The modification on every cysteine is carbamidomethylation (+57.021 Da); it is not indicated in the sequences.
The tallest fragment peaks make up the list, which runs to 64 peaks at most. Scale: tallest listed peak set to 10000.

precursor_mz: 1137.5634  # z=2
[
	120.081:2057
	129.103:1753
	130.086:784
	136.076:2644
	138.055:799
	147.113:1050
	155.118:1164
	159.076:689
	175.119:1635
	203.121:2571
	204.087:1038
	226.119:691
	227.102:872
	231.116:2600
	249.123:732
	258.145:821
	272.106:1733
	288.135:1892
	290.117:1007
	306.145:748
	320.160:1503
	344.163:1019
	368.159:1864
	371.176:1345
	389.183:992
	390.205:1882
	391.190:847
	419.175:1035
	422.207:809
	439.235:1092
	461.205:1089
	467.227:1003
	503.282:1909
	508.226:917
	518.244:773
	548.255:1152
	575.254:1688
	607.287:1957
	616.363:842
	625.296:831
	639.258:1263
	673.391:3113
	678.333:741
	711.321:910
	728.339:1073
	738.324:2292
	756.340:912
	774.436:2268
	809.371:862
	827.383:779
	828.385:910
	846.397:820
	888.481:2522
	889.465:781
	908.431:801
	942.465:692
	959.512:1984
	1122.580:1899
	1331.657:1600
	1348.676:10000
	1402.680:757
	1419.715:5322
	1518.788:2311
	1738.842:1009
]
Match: VMGTFGYVAPEYANTGLLNEK [very strong, 99%]
Modified residues: none
Molecular formula: C103H156N24O32S
Calculated mass: 2273.1038 Da
Mass error: +3.7 ppm
Intensity explained: 75%
Bond coverage: 16 of 20
Precursor neutral mass: 2273.112 Da
Residues the ladder does not order: V1-M2, G6-Y7, P10-E11, N19-E20
Assigned peaks:
147.113 → y1
390.205 → y3
503.282 → y4
616.363 → y5
673.391 → y6
774.436 → y7
888.481 → y8
959.512 → y9
1122.580 → y10
1348.676 → y12
1419.715 → y13
1518.788 → y14
1738.842 → y16
231.116 → b2
288.135 → b3
389.183 → b4
756.340 → b7
129.103 → y1-H2O
130.086 → y1-NH3
258.145 → y2-H2O
1331.657 → y12-NH3
1402.680 → y13-NH3
371.176 → b4-H2O
518.244 → b5-H2O
738.324 → b7-H2O
908.431 → b9-H2O
203.121 → a2
728.339 → a7
159.076 → int(GT)
227.102 → int(PE)
249.123 → int(TF)
272.106 → int(MGT-H2O)
290.117 → int(MGT)
306.145 → int(GTF)
320.160 → int(GYV)
368.159 → int(FGY)
461.205 → int(APEY)
467.227 → int(FGYV)
120.081 → imm. F
136.076 → imm. Y

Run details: Peptides were produced with trypsin as the protease. MS/MS acquired on Q Exactive.